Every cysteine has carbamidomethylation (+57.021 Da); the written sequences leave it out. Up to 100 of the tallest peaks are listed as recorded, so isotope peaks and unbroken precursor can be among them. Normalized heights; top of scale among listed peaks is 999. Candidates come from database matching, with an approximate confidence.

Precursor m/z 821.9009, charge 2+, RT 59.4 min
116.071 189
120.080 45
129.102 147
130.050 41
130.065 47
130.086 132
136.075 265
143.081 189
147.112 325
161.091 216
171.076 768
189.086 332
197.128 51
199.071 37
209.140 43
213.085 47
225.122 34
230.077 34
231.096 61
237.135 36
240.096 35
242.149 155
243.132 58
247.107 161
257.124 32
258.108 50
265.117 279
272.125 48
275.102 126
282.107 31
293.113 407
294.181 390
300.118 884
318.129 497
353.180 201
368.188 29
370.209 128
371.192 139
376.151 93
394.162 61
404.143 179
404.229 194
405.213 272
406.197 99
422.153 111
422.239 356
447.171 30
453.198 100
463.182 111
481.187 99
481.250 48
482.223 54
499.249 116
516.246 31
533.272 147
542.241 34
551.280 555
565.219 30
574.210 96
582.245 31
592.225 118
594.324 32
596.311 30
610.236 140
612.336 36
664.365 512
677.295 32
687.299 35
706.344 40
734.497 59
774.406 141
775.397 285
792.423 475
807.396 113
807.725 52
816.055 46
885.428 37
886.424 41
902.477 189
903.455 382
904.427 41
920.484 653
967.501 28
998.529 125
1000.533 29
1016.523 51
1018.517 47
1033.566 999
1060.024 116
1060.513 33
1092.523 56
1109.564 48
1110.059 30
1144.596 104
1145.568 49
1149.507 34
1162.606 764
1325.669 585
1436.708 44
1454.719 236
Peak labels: 147.11 -> y1, 294.18 -> y2, 422.24 -> y3, 551.28 -> y4, 664.37 -> y5, 792.42 -> y6, 920.48 -> y7, 1033.57 -> y8, 1162.61 -> y9, 1325.67 -> y10, 1454.72 -> y11, 189.09 -> b2, 318.13 -> b3, 481.19 -> b4, 610.24 -> b5, 1092.52 -> b9, 129.10 -> y1-H2O, 130.09 -> y1-NH3, 404.23 -> y3-H2O, 405.21 -> y3-NH3, 533.27 -> y4-H2O, 774.41 -> y6-H2O, 775.40 -> y6-NH3, 902.48 -> y7-H2O, 903.46 -> y7-NH3, 1144.60 -> y9-H2O, 1436.71 -> y11-H2O, 171.08 -> b2-H2O, 300.12 -> b3-H2O, 463.18 -> b4-H2O, 592.23 -> b5-H2O, 161.09 -> a2, 453.20 -> a4, 213.09 -> int. TE-H2O, 225.12 -> int. EL-H2O, 231.10 -> int. TE, 240.10 -> int. EQ-H2O, 242.15 -> int. LQ, 243.13 -> int. EL, 257.12 -> int. QQ, 258.11 -> int. EQ, 265.12 -> int. EY-CO, 275.10 -> int. EY-H2O, 293.11 -> int. EY, 353.18 -> int. ELQ-H2O, 370.21 -> int. LQQ, 371.19 -> int. ELQ, 376.15 -> int. TEY-H2O, 394.16 -> int. TEY, 404.14 -> int. EYE-H2O, 406.20 -> int. YEL, 422.15 -> int. EYE, 499.25 -> int. ELQQ, 120.08 -> imm(F), 136.08 -> imm(Y)
Best candidate: STEYELQQLEQFK (near certain)
Modified residues: none
Monoisotopic mass: 1641.7886 Da
Share of listed intensity explained: 85%
Backbone bonds with an ion: 11 of 12
Stretches of unproven order: S1-T2

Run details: The biological material was derived from Homo sapiens. Recorded for this sample: strain: HCA2-hTert; material: primary fibroblasts; genotype: wild type; treatment: heavy SILAC labeling (13C6 Arg, 13C6 Lys); time: 4 days of labeling; medium: SILAC MEM with 15% dialyzed FBS; setting: confluent quiescent culture; fraction: 3. Note that fragmentation was by HCD.